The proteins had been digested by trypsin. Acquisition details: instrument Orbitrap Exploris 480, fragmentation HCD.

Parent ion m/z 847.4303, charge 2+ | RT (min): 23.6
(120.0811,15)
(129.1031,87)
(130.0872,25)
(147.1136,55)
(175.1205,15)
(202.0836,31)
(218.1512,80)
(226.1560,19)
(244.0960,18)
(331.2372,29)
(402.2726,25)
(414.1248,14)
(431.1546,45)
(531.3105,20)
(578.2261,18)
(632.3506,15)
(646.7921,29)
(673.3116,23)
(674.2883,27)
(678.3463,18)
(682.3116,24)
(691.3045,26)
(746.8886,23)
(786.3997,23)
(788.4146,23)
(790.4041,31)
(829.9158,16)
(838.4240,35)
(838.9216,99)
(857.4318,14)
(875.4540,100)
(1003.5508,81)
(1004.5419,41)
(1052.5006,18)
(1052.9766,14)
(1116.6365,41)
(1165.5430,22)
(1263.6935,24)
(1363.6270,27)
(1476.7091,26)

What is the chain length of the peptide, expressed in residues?
15 residues long.

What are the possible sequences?
NSNDFLKSQEEALAK
Chance of being right: 99%

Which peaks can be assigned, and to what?
120.0811	imm F
129.1031	y1-H2O
130.0872	y1-NH3
147.1136	y1
202.0836	b2
218.1512	y2
331.2372	y3
402.2726	y4
414.1248	b4-NH3
431.1546	b4
531.3105	y5
578.2261	b5
632.3506	y11++
646.7921	b11++
673.3116	b12-H2O++
674.2883	b6-NH3
682.3116	b12++
691.3045	b6
746.8886	y13++
788.4146	y7
790.4041	y14++
838.4240	p-H2O++
838.9216	p-NH3++
857.4318	y8-H2O
875.4540	y8
1003.5508	y9
1116.6365	y10
1263.6935	y11
1363.6270	b12
1476.7091	b13

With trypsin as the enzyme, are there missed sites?
1 found, after K7.

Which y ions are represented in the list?
y1, y2, y3, y4, y5, y7, y8, y9, y10, y11, y13 and y14.